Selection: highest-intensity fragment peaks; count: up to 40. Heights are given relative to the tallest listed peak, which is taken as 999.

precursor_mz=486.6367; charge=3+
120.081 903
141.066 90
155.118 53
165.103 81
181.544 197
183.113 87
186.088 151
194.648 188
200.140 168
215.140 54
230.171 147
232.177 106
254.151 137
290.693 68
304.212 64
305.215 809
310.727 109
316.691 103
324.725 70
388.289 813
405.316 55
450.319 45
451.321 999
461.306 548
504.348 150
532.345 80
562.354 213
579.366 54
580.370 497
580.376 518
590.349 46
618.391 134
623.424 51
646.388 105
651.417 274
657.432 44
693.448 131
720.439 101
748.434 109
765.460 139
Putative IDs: {"FK[+304.2071]ANLEK[+304.2071]": "very strong, 98%"}
Modified residues: a TMTpro tag on K2 and a TMTpro tag on K7
Formula: C55[13C]14H114N12[15N]4O17
Monoisotopic mass: 1456.8899 Da
Precursor error: -1.1 ppm
From protein: Myosin-10 (Myh10, Q61879)
Position in protein: 1218-1224
Species: Mus musculus
Order taken from the database: F1-K2
Ion assignments:
120.081 903 F immonium
141.066 90 ?
155.118 53 ?
165.103 81 ?
181.544 197 ?
183.113 87 ?
186.088 151 internal AN
194.648 188 ?
200.140 168 ?
215.140 54 ?
230.171 147 ?
232.177 106 ?
254.151 137 ?
290.693 68 b2++
304.212 64 ?
305.215 809 intact tag
310.727 109 ?
316.691 103 ?
324.725 70 ?
388.289 813 ?
405.316 55 ?
450.319 45 ?
451.321 999 y1
461.306 548 ?
504.348 150 internal K[+304.2071]A
532.345 80 ?
562.354 213 y2-H2O
579.366 54 ?
580.370 497 y2
580.376 518 b2
590.349 46 ?
618.391 134 internal K[+304.2071]AN
623.424 51 a3
646.388 105 ?
651.417 274 b3
657.432 44 ?
693.448 131 y3
720.439 101 ?
748.434 109 b4-NH3
765.460 139 b4

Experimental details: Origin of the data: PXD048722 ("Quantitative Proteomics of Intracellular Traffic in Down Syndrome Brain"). Source organism: Mus musculus. Digestion: trypsin. The data come from Orbitrap Fusion.